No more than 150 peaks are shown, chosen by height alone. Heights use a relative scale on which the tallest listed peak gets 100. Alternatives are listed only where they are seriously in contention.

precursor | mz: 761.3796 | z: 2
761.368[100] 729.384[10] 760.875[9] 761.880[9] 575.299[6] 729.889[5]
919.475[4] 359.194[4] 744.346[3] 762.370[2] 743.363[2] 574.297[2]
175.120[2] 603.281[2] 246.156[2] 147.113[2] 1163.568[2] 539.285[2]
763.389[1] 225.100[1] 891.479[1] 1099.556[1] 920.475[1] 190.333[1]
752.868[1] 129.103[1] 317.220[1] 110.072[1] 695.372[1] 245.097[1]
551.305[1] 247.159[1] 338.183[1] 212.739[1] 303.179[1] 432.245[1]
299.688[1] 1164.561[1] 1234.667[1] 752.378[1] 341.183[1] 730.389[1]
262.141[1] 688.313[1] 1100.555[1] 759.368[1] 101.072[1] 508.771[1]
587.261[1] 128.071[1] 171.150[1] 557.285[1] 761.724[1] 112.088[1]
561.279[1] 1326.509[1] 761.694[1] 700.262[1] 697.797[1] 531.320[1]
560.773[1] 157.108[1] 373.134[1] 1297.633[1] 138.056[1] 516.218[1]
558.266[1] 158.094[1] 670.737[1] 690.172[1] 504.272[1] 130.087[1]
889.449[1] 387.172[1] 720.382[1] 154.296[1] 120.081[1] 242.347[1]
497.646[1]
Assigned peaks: parent-64^2 = 729.38; parent-64^2+i = 729.89; b9 = 919.48; y3 = 359.19; y5 = 603.28; y1 = 147.11; b11 = 1163.57; y5-64 = 539.29; b7 = 763.39; b2 = 225.10; a9 = 891.48; b9+i = 920.48; parent-17^2 = 752.87; y1-18 = 129.10; Imm-H = 110.07; y7-64 = 695.37; b5 = 551.31; b3 = 338.18; parent-18^2 = 752.38; y3-18 = 341.18; parent-64^2+2i = 730.39; y2 = 262.14; y7 = 759.37; b10^2 = 508.77; Imm-R-17 = 112.09; y1-17 = 130.09
ID: SHLGRPDGVPM[Oxidation]PDK
Estimated probability: 0.95
Next best: n/a
Modifications: oxidation on M11
Theoretical neutral mass: 1520.7406 Da
Precursor mass error: +2.7 ppm
Matched intensity: 22%
Observed mass: 1520.745 Da
Order taken from the database: S1-H2, G4-R5, P6-D7, G8-V9

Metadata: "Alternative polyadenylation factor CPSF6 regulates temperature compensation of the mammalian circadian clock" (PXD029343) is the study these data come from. Organism: Homo sapiens. The sample: strain: U-2 OS; material: cells. Digested with trypsin. The instrument in this experiment was Q Exactive HF; ions were fragmented by HCD.